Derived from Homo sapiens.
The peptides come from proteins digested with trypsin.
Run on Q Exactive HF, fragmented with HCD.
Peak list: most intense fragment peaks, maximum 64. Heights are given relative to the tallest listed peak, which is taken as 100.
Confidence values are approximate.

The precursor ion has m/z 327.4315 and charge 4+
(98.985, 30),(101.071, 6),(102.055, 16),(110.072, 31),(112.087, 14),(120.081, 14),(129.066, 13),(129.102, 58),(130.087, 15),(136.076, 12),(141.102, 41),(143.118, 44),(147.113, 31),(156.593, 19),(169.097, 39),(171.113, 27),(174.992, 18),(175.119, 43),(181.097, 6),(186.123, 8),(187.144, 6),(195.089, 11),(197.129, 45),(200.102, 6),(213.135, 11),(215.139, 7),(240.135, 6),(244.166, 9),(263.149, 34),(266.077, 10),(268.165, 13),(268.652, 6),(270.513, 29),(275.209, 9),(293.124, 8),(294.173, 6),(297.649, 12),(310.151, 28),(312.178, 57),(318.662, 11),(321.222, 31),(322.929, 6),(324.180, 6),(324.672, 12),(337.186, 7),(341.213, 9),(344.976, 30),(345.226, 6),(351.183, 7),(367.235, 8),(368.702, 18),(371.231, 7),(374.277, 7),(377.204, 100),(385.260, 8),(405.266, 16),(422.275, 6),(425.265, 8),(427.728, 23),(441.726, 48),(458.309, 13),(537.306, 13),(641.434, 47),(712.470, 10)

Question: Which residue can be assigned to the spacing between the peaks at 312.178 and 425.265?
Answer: The gap comes to 113.087. The residue that fits is leucine or isoleucine (L/I), residue mass 113.084.

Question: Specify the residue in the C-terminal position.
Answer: Arginine, i.e. R.

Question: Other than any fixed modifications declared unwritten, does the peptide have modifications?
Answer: No reportable modification.

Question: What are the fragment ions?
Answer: 175.119 is y1, 312.178 is y2, 156.593 is y2(2+), 425.265 is y3, 213.135 is y3(2+), 263.149 is b4(2+), 377.204 is b6(2+), 441.726 is b7(2+), 268.652 is y4-H2O(2+), 322.929 is prec-H2O(4+), 102.055 is E immonium, 110.072 is H immonium, 112.087 is R-NH3 immonium

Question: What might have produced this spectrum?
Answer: RRPDLDEIHR (very high)